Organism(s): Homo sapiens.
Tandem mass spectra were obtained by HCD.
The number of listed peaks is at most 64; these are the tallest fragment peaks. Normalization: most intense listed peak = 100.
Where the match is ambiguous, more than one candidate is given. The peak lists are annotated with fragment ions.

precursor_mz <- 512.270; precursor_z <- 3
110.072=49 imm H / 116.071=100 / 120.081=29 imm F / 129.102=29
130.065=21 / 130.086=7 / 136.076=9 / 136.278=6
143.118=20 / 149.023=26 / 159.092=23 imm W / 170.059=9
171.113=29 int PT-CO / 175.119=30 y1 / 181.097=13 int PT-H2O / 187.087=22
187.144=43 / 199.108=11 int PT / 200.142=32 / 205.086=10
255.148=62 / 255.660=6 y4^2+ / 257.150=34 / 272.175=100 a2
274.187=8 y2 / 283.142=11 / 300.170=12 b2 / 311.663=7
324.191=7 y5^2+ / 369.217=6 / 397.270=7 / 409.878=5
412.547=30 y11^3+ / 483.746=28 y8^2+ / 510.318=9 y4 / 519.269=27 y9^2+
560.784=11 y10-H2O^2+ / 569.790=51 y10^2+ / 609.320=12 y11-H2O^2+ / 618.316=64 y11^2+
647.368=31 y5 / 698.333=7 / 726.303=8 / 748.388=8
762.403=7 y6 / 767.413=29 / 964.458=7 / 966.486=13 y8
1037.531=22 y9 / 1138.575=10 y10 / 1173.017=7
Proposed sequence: WLPTAGFDHHVVR (99%)
Molecular formula: C72H103N21O17
Calculated monoisotopic mass: 1533.7841 Da
Share of listed intensity explained: 54%
Bonds covered: 9 of 12
Taxon: Homo sapiens
Residues whose order the peaks leave open: W1-L2, G6-F7, H10-V11